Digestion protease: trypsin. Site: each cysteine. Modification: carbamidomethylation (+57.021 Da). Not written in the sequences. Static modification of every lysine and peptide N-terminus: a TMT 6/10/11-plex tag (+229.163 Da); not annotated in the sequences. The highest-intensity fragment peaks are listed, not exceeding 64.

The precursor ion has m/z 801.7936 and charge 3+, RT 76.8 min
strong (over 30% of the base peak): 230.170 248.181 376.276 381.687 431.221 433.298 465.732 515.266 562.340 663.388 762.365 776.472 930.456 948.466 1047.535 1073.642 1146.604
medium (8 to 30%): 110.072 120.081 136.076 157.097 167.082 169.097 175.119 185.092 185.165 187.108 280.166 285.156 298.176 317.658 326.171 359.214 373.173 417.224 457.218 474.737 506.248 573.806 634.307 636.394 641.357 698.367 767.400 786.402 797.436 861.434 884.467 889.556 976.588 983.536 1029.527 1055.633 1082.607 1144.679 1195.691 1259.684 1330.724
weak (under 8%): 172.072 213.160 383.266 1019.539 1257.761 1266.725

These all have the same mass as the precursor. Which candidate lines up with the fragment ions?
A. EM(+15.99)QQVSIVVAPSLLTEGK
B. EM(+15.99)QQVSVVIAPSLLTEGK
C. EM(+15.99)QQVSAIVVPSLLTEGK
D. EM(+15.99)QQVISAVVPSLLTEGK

Option B.

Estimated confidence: 99%
What each peak is: 376.276 is y1, 433.298 is y2, 562.340 is y3, 663.388 is y4, 776.472 is y5, 889.556 is y6, 976.588 is y7, 1073.642 is y8, 1144.679 is y9, 1257.761 is y10, 359.214 is b1, 506.248 is b2, 634.307 is b3, 762.365 is b4, 861.434 is b5, 948.466 is b6, 1047.535 is b7, 1146.604 is b8, 1259.684 is b9, 1330.724 is b10, 1055.633 is y8-H2O, 698.367 is b4-CH4SO, 797.436 is b5-CH4SO, 884.467 is b6-CH4SO, 930.456 is b6-H2O, 983.536 is b7-CH4SO, 1029.527 is b7-H2O, 1082.607 is b8-CH4SO, 1195.691 is b9-CH4SO, 1266.725 is b10-CH4SO, 1019.539 is a7, 157.097 is internal PS-CO, 167.082 is internal PS-H2O, 169.097 is internal AP, 185.092 is internal PS, 185.165 is internal VI-CO, 187.108 is internal VS, 213.160 is internal VI, 280.166 is internal PSL-H2O, 298.176 is internal PSL, 383.266 is internal VVIA, 230.170 is intact tag